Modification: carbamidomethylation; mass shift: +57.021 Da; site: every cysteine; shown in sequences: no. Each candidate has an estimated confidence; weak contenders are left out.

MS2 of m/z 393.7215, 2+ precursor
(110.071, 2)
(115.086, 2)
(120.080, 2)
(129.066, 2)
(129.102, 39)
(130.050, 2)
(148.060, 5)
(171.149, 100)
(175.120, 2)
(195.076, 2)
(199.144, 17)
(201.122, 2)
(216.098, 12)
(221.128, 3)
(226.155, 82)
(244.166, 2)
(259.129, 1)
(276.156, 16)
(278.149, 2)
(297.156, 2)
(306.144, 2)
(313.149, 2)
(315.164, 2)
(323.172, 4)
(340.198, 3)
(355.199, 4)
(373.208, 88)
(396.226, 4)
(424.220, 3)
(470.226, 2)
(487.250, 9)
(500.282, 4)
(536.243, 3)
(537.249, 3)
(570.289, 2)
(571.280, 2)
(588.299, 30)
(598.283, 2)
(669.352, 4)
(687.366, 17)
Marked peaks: 148.060: y1, 276.156: y2, 373.208: y3, 487.250: y4, 588.299: y5, 687.366: y6, 199.144: b2, 130.050: y1-H2O, 259.129: y2-NH3, 355.199: y3-H2O, 470.226: y4-NH3, 570.289: y5-H2O, 669.352: y6-H2O, 396.226: b4-H2O, 171.149: a2, 201.122: internal VT, 216.098: internal TN, 226.155: internal PK, 297.156: internal VTN-H2O, 313.149: internal TNP, 315.164: internal VTN, 340.198: internal NPK
Sequence: VVTNPKE, confident
Calculated monoisotopic mass: 785.4283 Da; Matched intensity: 83%; Backbone bonds with an ion: 6 of 6; Specificity: one end was not made by the enzyme; Order taken from the database: none

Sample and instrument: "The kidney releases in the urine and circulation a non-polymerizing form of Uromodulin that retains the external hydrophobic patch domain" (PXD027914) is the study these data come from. The sample was obtained from Homo sapiens. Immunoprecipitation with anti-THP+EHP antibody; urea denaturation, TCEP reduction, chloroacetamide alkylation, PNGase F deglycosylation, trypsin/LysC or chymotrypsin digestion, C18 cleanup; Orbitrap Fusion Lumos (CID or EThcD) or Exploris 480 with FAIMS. Conditions of this sample: material: urine; method: Orbitrap Exploris 480, FAIMS 3 compensation voltages, 180 min gradient. Proteins were subjected to digestion with trypsin. Fragmentation used: HCD.